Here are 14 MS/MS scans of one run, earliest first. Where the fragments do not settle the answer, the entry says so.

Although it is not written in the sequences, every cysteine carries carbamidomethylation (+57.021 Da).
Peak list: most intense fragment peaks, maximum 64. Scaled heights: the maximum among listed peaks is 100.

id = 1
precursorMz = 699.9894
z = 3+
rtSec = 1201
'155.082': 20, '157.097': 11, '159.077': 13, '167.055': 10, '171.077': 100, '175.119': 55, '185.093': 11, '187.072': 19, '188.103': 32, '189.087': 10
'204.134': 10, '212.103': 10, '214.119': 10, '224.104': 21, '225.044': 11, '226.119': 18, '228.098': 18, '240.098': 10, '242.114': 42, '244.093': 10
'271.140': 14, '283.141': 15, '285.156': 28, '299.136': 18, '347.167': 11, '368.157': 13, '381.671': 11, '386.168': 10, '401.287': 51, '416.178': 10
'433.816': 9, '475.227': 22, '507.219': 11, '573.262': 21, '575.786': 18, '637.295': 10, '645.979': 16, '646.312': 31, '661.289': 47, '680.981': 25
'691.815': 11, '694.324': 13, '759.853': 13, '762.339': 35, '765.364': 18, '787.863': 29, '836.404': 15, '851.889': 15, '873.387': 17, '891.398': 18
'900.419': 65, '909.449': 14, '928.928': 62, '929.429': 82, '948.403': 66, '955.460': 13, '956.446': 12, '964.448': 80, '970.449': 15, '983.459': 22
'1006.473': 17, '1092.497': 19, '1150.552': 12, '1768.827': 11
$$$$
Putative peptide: unknown
Neutral mass: 2096.946 Da

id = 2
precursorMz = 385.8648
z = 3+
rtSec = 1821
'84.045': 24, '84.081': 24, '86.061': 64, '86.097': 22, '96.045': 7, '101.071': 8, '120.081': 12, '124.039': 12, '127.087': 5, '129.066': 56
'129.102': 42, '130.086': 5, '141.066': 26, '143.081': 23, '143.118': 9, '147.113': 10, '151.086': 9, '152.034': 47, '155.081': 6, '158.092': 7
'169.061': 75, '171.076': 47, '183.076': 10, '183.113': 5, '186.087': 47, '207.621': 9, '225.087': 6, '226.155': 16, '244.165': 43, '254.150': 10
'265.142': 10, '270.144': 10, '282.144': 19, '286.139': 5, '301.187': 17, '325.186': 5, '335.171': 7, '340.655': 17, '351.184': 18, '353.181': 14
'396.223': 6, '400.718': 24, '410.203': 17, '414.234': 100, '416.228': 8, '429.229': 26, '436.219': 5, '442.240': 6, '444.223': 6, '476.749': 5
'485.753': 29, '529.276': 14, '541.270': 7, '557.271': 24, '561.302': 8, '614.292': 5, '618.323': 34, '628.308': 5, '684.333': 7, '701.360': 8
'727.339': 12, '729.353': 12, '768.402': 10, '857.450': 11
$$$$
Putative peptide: GQP(ox)GVPGVP(ox)GMK
How sure: 30%
Competing matches: GQP(ox)GVP(ox)GVPGMK (25%)
Same sequence; the site is what is uncertain.
Neutral mass: 1154.573 Da
Annotated peaks (first sequence): 84.045 Imm-Q-NH3; 84.081 Imm-K-NH3; 101.071 Imm-Q; 129.102 y(1)-H2O; 130.086 y(1)-NH3; 147.113 y(1); 158.092 a(2); 169.061 b(2)-NH3; 186.087 b(2); 254.150 internal GVP; 270.144 internal P(ox)GV; 335.171 y(3); 351.184 y(7)²⁺; 400.718 y(8)²⁺; 429.229 y(9)²⁺; 485.753 y(10)²⁺; 541.270 y(11)-NH3²⁺; 684.333 y(7)-NH3; 701.360 y(7); 857.450 y(9)

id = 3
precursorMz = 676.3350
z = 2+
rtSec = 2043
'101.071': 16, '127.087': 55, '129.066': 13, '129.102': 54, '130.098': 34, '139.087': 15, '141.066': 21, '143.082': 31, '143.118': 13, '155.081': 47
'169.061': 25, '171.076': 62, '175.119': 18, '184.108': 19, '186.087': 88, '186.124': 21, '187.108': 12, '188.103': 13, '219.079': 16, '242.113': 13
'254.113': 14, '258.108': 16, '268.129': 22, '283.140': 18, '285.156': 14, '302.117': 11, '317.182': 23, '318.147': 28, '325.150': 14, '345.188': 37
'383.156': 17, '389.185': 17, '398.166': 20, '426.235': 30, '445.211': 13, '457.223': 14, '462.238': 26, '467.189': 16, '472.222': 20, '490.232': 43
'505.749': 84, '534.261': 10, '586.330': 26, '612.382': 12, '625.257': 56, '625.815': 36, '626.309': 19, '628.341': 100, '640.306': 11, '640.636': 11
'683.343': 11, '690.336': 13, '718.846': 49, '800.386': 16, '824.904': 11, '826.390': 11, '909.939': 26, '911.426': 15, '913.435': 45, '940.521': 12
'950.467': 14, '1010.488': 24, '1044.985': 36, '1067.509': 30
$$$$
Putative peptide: GQVGPP(ox)GDP(ox)GLP(ox)GR
How sure: 75%
Neutral mass: 1350.655 Da
Annotated peaks: 101.071 Imm-Q; 169.061 b(2)-NH3; 175.119 y(1); 186.087 b(2); 268.129 b(3)-NH3; 285.156 b(3); 325.150 b(4)-NH3; 345.188 y(3); 383.156 internal PP(ox)GD; 457.223 y(9)²⁺; 505.749 y(10)²⁺; 534.261 y(11)²⁺; 628.341 y(6); 800.386 y(8); 913.435 y(9); 1010.488 y(10); 1067.509 y(11)

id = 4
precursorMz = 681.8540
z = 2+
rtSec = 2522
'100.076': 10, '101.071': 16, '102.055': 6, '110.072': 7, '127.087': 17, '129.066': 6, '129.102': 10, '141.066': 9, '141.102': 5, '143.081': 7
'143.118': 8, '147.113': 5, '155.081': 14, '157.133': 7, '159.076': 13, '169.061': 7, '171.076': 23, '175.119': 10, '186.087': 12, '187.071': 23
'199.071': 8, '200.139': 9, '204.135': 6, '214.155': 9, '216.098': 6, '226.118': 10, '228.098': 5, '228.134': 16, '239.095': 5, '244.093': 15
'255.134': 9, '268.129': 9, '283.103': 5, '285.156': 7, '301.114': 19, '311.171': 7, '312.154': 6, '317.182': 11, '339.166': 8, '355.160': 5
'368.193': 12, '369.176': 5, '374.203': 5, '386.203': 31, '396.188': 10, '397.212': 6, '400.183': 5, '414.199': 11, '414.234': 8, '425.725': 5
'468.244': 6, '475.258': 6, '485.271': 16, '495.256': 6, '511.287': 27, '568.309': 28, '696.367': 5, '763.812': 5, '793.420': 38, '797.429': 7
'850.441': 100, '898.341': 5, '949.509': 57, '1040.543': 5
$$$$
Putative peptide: GEGGIVGPQGPP(ox)GPK
How sure: 45%
Competing matches: GEGGIVGPQGPPGP(ox)K (25%)
Same sequence; the site is what is uncertain.
Neutral mass: 1361.693 Da
Annotated peaks (first sequence): 101.071 Imm-Q; 102.055 Imm-E; 127.087 internal GP-CO; 129.102 y(1)-H2O; 143.081 internal P(ox)G-CO; 147.113 y(1); 155.081 internal GP; 159.076 a(2); 169.061 b(2)-H2O; 171.076 internal P(ox)G; 186.087 internal QG; 187.071 b(2); 216.098 a(3); 226.118 internal PQ; 228.134 internal GGI; 244.093 b(3); 268.129 internal GPP(ox); 283.103 b(4)-H2O; 301.114 b(4); 386.203 a(5); 396.188 b(5)-H2O; 397.212 y(8)²⁺; 414.199 b(5); 414.234 y(4); 425.725 y(9)²⁺; 475.258 y(10)²⁺; 495.256 b(6)-H2O; 511.287 y(5); 568.309 y(6); 696.367 y(7); 793.420 y(8); 850.441 y(9); 949.509 y(10)

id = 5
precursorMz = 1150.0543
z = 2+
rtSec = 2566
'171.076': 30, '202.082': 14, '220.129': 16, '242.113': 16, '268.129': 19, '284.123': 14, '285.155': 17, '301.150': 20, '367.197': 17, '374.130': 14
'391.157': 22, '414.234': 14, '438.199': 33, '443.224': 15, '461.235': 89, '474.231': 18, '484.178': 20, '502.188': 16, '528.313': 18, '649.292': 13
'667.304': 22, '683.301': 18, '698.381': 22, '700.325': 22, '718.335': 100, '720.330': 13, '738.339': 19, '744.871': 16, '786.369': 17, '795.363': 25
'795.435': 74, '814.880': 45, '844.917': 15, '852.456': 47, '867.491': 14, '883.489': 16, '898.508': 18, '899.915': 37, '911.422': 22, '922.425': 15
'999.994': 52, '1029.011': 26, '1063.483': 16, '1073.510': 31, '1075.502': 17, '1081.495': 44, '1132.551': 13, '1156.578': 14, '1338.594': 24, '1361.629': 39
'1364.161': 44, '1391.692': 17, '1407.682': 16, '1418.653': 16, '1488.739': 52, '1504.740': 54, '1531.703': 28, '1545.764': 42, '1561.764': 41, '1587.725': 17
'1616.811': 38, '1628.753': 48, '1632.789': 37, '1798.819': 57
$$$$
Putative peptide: GEGGPP(ox)GVAGP(ox)P(ox)GGSGPAGPP(ox)GPQGVK
How sure: 15%
Competing matches: GEGGPP(ox)GVAGPP(ox)GGSGP(ox)AGPP(ox)GPQGVK (15%)
Same sequence; the site is what is uncertain.
Neutral mass: 2298.094 Da
Annotated peaks (first sequence): 202.082 internal GGS; 242.113 internal AGP(ox); 268.129 internal GPP(ox); 284.123 internal GP(ox)P(ox); 285.155 internal QGV; 367.197 internal PP(ox)GV; 414.234 y(4)-NH3; 528.313 y(5); 649.292 b(8)-H2O; 667.304 b(8); 698.381 y(7); 720.330 b(9)-H2O; 738.339 b(9); 795.363 b(10); 795.435 y(8); 852.456 y(9); 999.994 y(23)²⁺; 1391.692 y(16); 1504.740 y(17); 1561.764 y(18); 1632.789 y(19)

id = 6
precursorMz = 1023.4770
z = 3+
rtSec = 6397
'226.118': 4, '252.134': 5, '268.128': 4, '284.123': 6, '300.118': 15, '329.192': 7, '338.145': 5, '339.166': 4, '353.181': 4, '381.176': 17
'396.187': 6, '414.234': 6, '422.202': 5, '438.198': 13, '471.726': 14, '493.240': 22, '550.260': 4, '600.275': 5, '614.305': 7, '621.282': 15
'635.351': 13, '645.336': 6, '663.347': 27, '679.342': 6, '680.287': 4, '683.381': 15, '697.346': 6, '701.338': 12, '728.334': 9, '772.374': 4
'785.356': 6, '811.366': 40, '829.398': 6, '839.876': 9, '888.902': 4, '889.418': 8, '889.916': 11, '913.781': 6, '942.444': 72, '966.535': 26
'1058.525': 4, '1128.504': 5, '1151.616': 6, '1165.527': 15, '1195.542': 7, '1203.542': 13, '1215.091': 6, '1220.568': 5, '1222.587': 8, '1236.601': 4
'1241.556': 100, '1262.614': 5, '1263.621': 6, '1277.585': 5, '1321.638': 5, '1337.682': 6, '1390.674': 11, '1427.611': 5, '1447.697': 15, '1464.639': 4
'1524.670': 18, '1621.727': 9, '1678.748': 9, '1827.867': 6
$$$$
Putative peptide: GLP(ox)GPPGAP(ox)GPQGFQGPPGEP(ox)GEP(ox)GASGPMGPR
How sure: 20%
Competing matches: GLPGPP(ox)GAP(ox)GPQGFQGPPGEP(ox)GEP(ox)GASGPMGPR (20%)
Same sequence; the site is what is uncertain.
Neutral mass: 3067.409 Da
Annotated peaks (first sequence): 226.118 internal PQ; 252.134 internal GPP; 268.128 internal P(ox)GP; 284.123 internal PGE; 300.118 internal GEP(ox); 329.192 y(3); 339.166 internal PGAP(ox); 381.176 internal PPGE; 396.187 internal P(ox)GPQ; 422.202 internal P(ox)GPPG; 471.726 y(10)²⁺; 493.240 internal P(ox)GPPGA; 600.275 internal P(ox)GPQGF; 614.305 y(6); 621.282 y(13)²⁺; 635.351 a(8); 645.336 b(8)-H2O; 663.347 b(8); 701.338 y(7); 772.374 y(8); 811.366 y(17)²⁺; 829.398 y(9); 839.876 y(18)²⁺; 942.444 y(10); 1058.525 b(12); 1128.504 y(12); 1203.542 y(25)²⁺; 1241.556 y(13); 1262.614 b(14); 1263.621 b(14) M+1; 1390.674 b(15); 1427.611 y(15); 1447.697 b(16); 1524.670 y(16); 1621.727 y(17); 1678.748 y(18); 1827.867 b(20)

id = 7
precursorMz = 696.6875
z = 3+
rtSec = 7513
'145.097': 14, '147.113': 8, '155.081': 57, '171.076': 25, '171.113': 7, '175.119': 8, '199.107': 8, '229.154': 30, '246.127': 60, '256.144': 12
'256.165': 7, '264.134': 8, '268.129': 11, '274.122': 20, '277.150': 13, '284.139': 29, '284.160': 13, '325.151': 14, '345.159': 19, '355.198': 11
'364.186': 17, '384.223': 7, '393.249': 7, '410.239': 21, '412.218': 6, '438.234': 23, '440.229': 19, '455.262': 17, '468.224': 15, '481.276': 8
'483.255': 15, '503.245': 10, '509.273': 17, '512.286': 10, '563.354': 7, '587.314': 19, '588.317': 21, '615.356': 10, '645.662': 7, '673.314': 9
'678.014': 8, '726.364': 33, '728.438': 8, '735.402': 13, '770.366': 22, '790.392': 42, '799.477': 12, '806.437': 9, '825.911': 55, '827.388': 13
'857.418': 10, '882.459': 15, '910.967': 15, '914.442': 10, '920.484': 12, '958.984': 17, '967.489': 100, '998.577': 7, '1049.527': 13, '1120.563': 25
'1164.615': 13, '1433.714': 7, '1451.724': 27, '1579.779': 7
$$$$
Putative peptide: GPP(ox)GLAGAP(ox)GLRGGAGPP(ox)GP(ox)EGGK
How sure: 75%
Neutral mass: 2087.041 Da
Annotated peaks: 147.113 y(1); 155.081 b(2); 171.076 internal P(ox)G; 171.113 internal GL; 268.129 b(3); 284.160 internal P(ox)GL; 325.151 b(4); 355.198 internal P(ox)GLA; 410.239 a(5); 412.218 internal P(ox)GLAG; 438.234 b(5); 481.276 a(6); 483.255 internal P(ox)GLAGA; 503.245 y(5); 509.273 b(6); 673.314 y(7); 726.364 y(16)²⁺; 770.366 y(8); 790.392 y(18)²⁺; 825.911 y(19)²⁺; 827.388 y(9); 882.459 y(20)²⁺; 910.967 y(21)²⁺; 920.484 b(11); 958.984 y(22)-NH3²⁺; 967.489 y(22)²⁺; 1433.714 y(16)-H2O; 1451.724 y(16); 1579.779 y(18)

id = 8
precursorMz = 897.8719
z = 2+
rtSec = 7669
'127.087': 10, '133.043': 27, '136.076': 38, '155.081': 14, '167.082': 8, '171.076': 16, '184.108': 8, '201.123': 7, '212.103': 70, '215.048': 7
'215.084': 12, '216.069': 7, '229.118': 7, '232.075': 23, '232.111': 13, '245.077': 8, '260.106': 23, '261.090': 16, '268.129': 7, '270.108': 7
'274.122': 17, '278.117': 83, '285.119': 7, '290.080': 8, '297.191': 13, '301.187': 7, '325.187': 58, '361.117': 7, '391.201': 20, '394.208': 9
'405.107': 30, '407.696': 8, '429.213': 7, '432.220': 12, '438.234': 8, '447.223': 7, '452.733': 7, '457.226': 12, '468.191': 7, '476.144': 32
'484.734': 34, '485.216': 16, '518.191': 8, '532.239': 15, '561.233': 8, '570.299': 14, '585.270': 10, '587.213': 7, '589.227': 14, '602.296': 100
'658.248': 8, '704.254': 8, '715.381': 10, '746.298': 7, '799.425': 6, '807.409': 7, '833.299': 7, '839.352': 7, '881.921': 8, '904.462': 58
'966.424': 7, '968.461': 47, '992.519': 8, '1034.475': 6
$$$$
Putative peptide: ACEDIDECSLPNICV
How sure: 99%
Calculated monoisotopic mass: 1793.7270 Da
Error: +1.2 ppm
Protein match: Fibrillin-1 (FBN1, P35555)
Organism: Homo sapiens
Neutral mass: 1793.729 Da
Order taken from the database: A1-C2, C8-S9, P11-N12, C14-V15
Annotated peaks: 133.043 Imm-C(cam); 232.075 b(2); 260.106 y(2)-H2O; 278.117 y(2); 325.187 internal LPN; 361.117 b(3); 391.201 y(3); 405.107 internal CED; 476.144 b(4); 485.216 internal PNIC; 518.191 internal CEDI; 561.233 a(5); 585.270 y(5)-NH3; 589.227 b(5); 602.296 y(5); 704.254 b(6); 715.381 y(6); 833.299 b(7)

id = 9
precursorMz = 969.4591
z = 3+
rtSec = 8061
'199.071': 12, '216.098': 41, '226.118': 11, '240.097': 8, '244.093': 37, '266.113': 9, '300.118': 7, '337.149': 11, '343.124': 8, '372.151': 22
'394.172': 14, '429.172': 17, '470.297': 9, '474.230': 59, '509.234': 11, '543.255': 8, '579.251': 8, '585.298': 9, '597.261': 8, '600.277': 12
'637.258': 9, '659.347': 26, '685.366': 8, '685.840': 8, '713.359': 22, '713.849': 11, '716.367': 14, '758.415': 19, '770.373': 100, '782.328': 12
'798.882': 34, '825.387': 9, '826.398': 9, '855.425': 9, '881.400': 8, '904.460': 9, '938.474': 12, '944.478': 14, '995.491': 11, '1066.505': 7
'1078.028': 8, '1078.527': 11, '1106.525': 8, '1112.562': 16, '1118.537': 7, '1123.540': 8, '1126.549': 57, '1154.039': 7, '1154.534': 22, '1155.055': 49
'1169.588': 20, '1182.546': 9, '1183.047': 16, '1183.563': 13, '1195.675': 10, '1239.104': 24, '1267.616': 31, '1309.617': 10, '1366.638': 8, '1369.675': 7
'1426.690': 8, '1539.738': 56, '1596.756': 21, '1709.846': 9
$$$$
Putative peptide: GEQGP(ox)P(ox)GPP(ox)GFQGLP(ox)GP(ox)SGPAGEVGKP(ox)GER
How sure: 75%
Neutral mass: 2905.355 Da
Annotated peaks: 226.118 internal GPA; 300.118 internal P(ox)GE; 372.151 b(4); 474.230 y(4); 543.255 internal PP(ox)GFQ; 585.298 y(12)²⁺; 600.277 internal PP(ox)GFQG; 637.258 b(7)-H2O; 659.347 y(6); 713.849 y(15)²⁺; 758.415 y(7); 770.373 y(16)²⁺; 855.425 y(18)²⁺; 944.478 y(9); 1078.028 y(22)²⁺; 1078.527 y(22)²⁺ M+1; 1112.562 y(11); 1126.549 y(23)²⁺; 1155.055 y(24)²⁺; 1169.588 y(12); 1369.675 y(14); 1426.690 y(15); 1539.738 y(16); 1709.846 y(18)

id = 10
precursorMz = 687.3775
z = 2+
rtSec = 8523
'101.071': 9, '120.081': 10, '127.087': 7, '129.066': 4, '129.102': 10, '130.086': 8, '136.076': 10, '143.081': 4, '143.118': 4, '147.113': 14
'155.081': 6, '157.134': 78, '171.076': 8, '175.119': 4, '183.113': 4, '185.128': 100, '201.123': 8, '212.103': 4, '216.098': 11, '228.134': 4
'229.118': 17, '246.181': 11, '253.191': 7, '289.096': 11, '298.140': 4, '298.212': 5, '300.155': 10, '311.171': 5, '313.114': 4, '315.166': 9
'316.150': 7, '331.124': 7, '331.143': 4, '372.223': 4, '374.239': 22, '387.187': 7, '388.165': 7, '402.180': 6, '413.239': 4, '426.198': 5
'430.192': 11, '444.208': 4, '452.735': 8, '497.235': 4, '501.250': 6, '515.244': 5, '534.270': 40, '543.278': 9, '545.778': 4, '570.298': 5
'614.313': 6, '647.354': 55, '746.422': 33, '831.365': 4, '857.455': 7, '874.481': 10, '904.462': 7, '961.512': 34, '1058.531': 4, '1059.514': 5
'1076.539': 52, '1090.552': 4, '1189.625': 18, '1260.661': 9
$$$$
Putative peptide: IAIDSQVLCGAVK
How sure: 99%
Calculated monoisotopic mass: 1372.7384 Da
Error: +1.5 ppm
Protein match: Complement C3 (C3, P01024)
Organism: Homo sapiens
Neutral mass: 1372.740 Da
Order taken from the database: G10-A11
Annotated peaks: 101.071 Imm-Q; 129.066 internal GA; 129.102 y(1)-H2O; 130.086 y(1)-NH3; 147.113 y(1); 157.134 a(2); 185.128 b(2); 201.123 internal ID-CO; 216.098 internal SQ; 228.134 internal QV; 229.118 internal ID; 246.181 y(2); 289.096 internal CGA; 298.140 internal IDS-H2O; 298.212 b(3); 300.155 internal AID; 313.114 internal DSQ-H2O; 315.166 internal SQV; 316.150 internal IDS; 331.124 internal DSQ; 331.143 internal LCG; 374.239 y(4); 387.187 internal AIDS; 388.165 internal CGAV; 402.180 internal LCGA; 413.239 b(4); 430.192 internal DSQV; 444.208 internal IDSQ; 501.250 internal QVLC; 534.270 y(5); 647.354 y(6); 746.422 y(7); 857.455 y(8)-NH3; 874.481 y(8); 961.512 y(9); 1058.531 y(10)-H2O; 1059.514 y(10)-NH3; 1076.539 y(10); 1189.625 y(11); 1260.661 y(12)

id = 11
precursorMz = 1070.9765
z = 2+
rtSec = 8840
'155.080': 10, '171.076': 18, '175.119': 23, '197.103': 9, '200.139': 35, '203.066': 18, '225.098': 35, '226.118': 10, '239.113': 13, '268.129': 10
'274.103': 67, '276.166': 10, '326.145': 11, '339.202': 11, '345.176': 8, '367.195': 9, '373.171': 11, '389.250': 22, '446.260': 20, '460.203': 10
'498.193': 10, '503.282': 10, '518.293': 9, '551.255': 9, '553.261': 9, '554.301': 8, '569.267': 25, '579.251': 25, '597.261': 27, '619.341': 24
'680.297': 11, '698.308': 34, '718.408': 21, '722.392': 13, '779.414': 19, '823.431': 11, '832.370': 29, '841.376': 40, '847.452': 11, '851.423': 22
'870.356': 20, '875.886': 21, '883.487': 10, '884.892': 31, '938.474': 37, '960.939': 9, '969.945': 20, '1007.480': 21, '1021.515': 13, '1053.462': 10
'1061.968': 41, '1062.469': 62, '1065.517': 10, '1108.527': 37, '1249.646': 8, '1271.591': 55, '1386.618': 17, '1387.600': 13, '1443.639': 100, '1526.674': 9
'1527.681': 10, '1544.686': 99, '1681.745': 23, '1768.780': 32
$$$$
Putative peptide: SDAVSHTGN(deam)YTCEVTELTR
How sure: 99%
Calculated monoisotopic mass: 2139.9379 Da
Error: +0.3 ppm
Protein match: Leukocyte surface antigen CD47 (CD47, Q08722)
Organism: Homo sapiens
Neutral mass: 2139.938 Da
Order taken from the database: S1-D2
Annotated peaks: 175.119 y(1); 197.103 internal SH-CO; 203.066 b(2); 225.098 internal SH; 239.113 internal HT; 274.103 b(3); 276.166 y(2); 326.145 internal SHT; 345.176 a(4); 373.171 b(4); 389.250 y(3); 460.203 b(5); 518.293 y(4); 569.267 a(6); 579.251 b(6)-H2O; 597.261 b(6); 619.341 y(5); 680.297 b(7)-H2O; 698.308 b(7); 718.408 y(6); 832.370 y(14)-H2O²⁺; 841.376 y(14)²⁺; 847.452 y(7); 870.356 b(9); 875.886 y(15)-H2O²⁺; 884.892 y(15)²⁺; 960.939 y(17)-H2O²⁺; 969.945 y(17)²⁺; 1007.480 y(8); 1061.968 precursor-H2O²⁺; 1062.469 precursor-NH3²⁺; 1108.527 y(9); 1271.591 y(10); 1386.618 y(11); 1443.639 y(12); 1526.674 y(13)-H2O; 1527.681 y(13)-H2O M+1; 1544.686 y(13); 1681.745 y(14); 1768.780 y(15)

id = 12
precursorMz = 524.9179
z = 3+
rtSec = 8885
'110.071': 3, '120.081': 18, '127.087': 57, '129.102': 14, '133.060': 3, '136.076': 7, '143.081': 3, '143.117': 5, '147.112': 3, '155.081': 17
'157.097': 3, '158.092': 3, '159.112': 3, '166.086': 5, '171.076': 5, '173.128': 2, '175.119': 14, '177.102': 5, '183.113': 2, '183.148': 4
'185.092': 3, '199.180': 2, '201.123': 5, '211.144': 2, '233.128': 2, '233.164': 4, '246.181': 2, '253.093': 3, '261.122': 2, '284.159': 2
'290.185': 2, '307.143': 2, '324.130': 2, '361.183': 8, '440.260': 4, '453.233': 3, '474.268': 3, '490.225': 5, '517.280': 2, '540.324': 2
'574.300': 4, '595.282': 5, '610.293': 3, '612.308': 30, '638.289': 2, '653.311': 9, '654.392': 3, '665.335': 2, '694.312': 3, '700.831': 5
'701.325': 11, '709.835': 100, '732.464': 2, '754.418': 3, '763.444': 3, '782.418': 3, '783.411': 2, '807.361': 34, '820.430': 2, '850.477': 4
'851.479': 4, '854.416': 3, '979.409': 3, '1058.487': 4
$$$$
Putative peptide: GPP(ox)GLRGDP(ox)GFEGER
How sure: 90%
Calculated monoisotopic mass: 1571.7328 Da
Error: -0.6 ppm
Protein match: Collagen alpha-1(VI) chain (COL6A1, P12109)
Organism: Homo sapiens
Neutral mass: 1571.732 Da
Order taken from the database: G1-P2, G4-R6, G7-D8, G10-F11, G13-E14
Annotated peaks: 120.081 Imm-F; 127.087 a(2); 143.081 internal P(ox)G-CO; 155.081 b(2); 158.092 y(1)-NH3; 171.076 internal P(ox)G; 175.119 y(1); 284.159 internal P(ox)GL; 361.183 y(3); 440.260 internal P(ox)GLR; 490.225 y(4); 612.308 internal P(ox)GLRGD; 653.311 y(12)²⁺; 694.312 y(6); 700.831 y(13)-H2O²⁺; 701.325 y(13)-NH3²⁺; 709.835 y(13)²⁺; 807.361 y(7); 979.409 y(9)

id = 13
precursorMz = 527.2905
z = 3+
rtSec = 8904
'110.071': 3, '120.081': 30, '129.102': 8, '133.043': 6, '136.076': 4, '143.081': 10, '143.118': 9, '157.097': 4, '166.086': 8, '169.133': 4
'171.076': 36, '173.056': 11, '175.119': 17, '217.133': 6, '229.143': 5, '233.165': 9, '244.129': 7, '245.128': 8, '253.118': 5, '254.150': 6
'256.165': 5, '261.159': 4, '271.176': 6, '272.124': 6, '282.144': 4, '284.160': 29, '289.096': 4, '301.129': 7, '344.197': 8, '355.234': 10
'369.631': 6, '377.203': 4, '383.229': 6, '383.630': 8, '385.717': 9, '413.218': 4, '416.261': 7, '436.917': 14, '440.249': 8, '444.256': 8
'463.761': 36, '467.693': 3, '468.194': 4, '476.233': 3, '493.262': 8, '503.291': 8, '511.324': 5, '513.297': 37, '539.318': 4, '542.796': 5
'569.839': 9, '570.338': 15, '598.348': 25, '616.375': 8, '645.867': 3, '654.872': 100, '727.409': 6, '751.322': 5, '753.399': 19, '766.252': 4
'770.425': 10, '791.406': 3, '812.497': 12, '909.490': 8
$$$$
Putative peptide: DGVP(ox)GLVGVP(ox)GRP(ox)GVR
How sure: 75%
Neutral mass: 1578.850 Da
Annotated peaks: 129.102 internal GV-CO; 143.081 internal P(ox)G-CO; 157.097 internal GV; 171.076 internal P(ox)G; 173.056 b(2); 175.119 y(1); 244.129 a(3); 256.165 internal VGV; 272.124 b(3); 284.160 internal P(ox)GL; 377.203 y(7)-NH3²⁺; 383.229 internal VP(ox)GL; 385.717 y(7)²⁺; 436.917 y(13)³⁺; 440.249 internal P(ox)GLVG; 444.256 y(4); 463.761 y(9)²⁺; 513.297 y(10)²⁺; 539.318 internal P(ox)GLVGV; 569.839 y(11)²⁺; 598.348 y(12)²⁺; 654.872 y(13)²⁺; 753.399 y(7)-NH3; 770.425 y(7); 909.490 y(9)-NH3

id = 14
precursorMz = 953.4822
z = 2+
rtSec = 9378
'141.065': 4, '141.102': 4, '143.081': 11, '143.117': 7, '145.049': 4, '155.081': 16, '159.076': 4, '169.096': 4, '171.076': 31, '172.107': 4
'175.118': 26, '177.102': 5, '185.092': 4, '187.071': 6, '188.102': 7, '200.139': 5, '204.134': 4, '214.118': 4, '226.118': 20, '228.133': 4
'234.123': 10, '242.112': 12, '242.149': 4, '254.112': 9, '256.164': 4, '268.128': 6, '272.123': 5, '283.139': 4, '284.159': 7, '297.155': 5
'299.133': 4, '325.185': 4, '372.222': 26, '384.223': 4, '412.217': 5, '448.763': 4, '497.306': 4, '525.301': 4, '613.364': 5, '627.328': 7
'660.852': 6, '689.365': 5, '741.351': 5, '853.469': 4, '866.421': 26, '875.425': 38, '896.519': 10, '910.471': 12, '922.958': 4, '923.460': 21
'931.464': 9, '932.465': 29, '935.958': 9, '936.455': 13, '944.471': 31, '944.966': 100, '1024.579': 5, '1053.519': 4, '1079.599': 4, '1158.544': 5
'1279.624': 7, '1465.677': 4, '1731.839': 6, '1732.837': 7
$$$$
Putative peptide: RGARGEP(ox)GPTGLP(ox)GPP(ox)GER
How sure: 30%
Neutral mass: 1904.950 Da
Annotated peaks: 175.118 y(1); 268.128 internal P(ox)GP; 284.159 internal GLP(ox); 627.328 b(6); 741.351 y(7); 866.421 b(18)²⁺; 875.425 y(18)²⁺; 944.471 precursor-H2O²⁺; 944.966 precursor-NH3²⁺; 1279.624 y(13); 1465.677 y(15); 1731.839 b(18); 1732.837 b(18) M+1

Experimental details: Source species: Homo sapiens. The sample: material: normal distant gastric mucosa ECM (decellularized); clinical group: gastric adenocarcinoma patient. Proteolytic enzyme: trypsin. Fragmentation: HCD; instrument: Q Exactive.